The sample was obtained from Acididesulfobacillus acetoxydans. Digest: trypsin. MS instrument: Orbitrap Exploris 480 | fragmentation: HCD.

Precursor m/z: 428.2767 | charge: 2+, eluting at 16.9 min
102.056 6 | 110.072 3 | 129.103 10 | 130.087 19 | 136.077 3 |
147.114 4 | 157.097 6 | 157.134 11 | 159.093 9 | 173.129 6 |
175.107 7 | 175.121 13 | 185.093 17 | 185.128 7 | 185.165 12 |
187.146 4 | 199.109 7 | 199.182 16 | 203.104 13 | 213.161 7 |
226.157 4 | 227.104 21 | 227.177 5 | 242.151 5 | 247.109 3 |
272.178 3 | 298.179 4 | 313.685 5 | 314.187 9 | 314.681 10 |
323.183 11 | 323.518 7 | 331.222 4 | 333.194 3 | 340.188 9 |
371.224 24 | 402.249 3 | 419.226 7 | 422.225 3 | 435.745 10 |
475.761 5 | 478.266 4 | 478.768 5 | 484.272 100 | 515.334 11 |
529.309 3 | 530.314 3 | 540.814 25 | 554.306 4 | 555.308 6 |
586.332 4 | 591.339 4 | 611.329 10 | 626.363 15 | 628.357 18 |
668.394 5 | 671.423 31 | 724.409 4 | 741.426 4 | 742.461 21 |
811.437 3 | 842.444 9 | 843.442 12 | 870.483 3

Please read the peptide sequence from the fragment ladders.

At charge 2+, a precursor m/z of 428.2767 gives a neutral mass of 854.539 Da.

y ladder as read from the C-terminus, with water plus a proton (19.018) as the base:
y1 175.121: +156.103 = R
y3 402.249: +227.128 = maybe A + R, or L/I + N, or Q + V; order not shown
y4 515.334: +113.085 = L/I
y? 671.423: +156.089 = maybe R, or G + V; order not shown
y? 742.461: +71.038 = A
From the final y ion to the full peptide (MH+): 113.09 = L/I

Here is the b series, read from the N-terminus and starting from a proton (1.007):
b2 185.128: +184.121 = maybe A + L/I; order not shown
b3 242.151: +57.023 = G

From b 242.151, y 515.334 and the neutral mass: 99.07 = V

Partial sequence: LAGVL<227.128>R. I and L are not distinguished.

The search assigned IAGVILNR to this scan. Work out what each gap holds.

LN accounts for the 227.128 gap (calc. 227.127).
Total: 854.534 Da calculated, 854.539 Da from the precursor.

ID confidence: 0.99
Fragment ions: 157.13 = a2 | 175.12 = y1 | 185.13 = b2 | 242.15 = b3 | 402.25 = y3 | 515.33 = y4 | 671.42 = y6 | 742.46 = y7